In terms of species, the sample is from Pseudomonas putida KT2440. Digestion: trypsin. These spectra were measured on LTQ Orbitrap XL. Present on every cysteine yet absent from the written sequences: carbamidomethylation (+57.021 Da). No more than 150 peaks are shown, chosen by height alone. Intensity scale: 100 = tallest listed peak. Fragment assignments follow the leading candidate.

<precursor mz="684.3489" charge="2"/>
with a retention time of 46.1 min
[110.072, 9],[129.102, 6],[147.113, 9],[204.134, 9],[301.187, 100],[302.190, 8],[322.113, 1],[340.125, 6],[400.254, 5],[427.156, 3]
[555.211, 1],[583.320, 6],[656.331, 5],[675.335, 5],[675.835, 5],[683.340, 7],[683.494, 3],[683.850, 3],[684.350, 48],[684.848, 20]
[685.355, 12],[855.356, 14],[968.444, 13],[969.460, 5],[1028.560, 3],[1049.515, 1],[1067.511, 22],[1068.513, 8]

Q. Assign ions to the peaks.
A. [(110.072, "immonium H"), (129.102, "y1-H2O"), (147.113, "y1"), (204.134, "y2"), (301.187, "y3"), (302.190, "y3 isotope"), (322.113, "b3-H2O"), (340.125, "b3"), (400.254, "y4"), (427.156, "b4"), (555.211, "b6"), (583.320, "y12(2+)"), (675.335, "precursor-H2O(2+)"), (675.835, "precursor-NH3(2+)"), (684.350, "precursor(2+)"), (684.848, "precursor(2+) isotope"), (685.355, "precursor(2+) 2nd isotope"), (855.356, "b9"), (968.444, "b10"), (1028.560, "y11"), (1067.511, "b11"), (1068.513, "b11 isotope")]

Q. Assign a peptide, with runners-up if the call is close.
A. SDHSGATAQIVPGK
Match confidence: firm, 99%

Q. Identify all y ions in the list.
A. y1, y2, y3, y4, y11 and y12.

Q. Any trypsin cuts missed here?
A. No missed cleavages.

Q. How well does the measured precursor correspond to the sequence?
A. Since the calculated m/z is 684.3493, the error works out to -0.6 ppm.